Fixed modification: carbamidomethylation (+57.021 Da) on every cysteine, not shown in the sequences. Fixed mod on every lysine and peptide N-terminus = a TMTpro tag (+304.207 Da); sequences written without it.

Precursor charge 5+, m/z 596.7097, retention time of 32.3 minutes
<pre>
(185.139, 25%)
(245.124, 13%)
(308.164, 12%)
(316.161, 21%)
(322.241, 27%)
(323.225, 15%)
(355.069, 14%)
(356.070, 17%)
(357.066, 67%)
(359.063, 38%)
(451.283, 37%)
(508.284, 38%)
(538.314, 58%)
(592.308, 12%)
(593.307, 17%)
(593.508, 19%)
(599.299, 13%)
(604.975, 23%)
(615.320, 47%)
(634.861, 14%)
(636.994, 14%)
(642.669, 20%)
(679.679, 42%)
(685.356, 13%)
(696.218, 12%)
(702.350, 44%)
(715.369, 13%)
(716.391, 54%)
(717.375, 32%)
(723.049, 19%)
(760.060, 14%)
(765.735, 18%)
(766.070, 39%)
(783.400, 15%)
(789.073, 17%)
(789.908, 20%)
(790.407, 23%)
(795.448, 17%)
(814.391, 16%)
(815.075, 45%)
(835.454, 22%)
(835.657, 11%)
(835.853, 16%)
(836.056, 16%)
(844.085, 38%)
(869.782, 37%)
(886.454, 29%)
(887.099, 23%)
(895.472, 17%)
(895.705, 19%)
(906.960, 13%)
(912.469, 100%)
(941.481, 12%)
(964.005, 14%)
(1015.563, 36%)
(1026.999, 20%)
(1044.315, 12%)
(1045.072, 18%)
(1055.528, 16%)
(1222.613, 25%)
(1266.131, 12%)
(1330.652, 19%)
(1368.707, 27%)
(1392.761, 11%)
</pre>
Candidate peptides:
- ESRPHSRPYM[Oxidation]AYLQIQSPAGQSR, probability 0.95
Modified residues: oxidation on M10
Matched intensity: 63%
Cleavages seen: 16 of 22
Protein match: Cathepsin G (CTSG, P08311)
Position in protein: 26-48
Organism: Homo sapiens
Precursor neutral mass: 2978.512 Da
Stretches of unproven order: R3-H5, R7-P8, A11-Y12, P18-G20
Assigned peaks: 245.124 (y(2)-NH3), 308.164 (y(6)++), 451.283 (c(1)), 508.284 (c(6)++), 538.314 (c(2)), 593.307 (p-NH3^5), 593.508 (p-NH3^5 13C), 599.299 (z(6)), 604.975 (c(12)+++), 615.320 (y(6)), 634.861 (c(8)++), 636.994 (b(13)+++), 642.669 (c(13)+++), 679.679 (b(14)+++), 685.356 (c(14)+++), 702.350 (y(7)), 716.391 (c(9)++), 717.375 (b(15)+++), 723.049 (c(15)+++), 760.060 (b(16)+++), 765.735 (c(16)+++), 766.070 (c(16)+++ 13C), 789.073 (b(17)+++), 789.908 (c(10)++), 790.407 (c(10)++ 13C), 814.391 (z(8)), 815.075 (z(21)+++), 844.085 (z(22)+++), 869.782 (c(20)+++), 906.960 (c(12)++), 912.469 (c(21)+++), 941.481 (c(22)+++), 1015.563 (c(6)), 1026.999 (z(18)++), 1055.528 (z(10))

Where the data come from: Species sampled: Homo sapiens. Guanidine HCl extracts of valve leaflets; reduction, alkylation, trypsin/LysC digestion, C18 cleanup, TMTpro 16plex labelling, HILIC-Z glycopeptide enrichment into 16 fractions; nanoLC C18 on Orbitrap Ascend with HCD-alt-EThcD. The sample: material: aortic valve leaflet; extract: guanidine HCl extract, glycopeptide enriched (HILIC-Z); multiplexed groups: control valve, noncalcified and calcified regions of diseased valve, pooled reference. Proteins were proteolysed with trypsin. Peptides were fragmented with EThcD and the spectra were recorded on Orbitrap Ascend.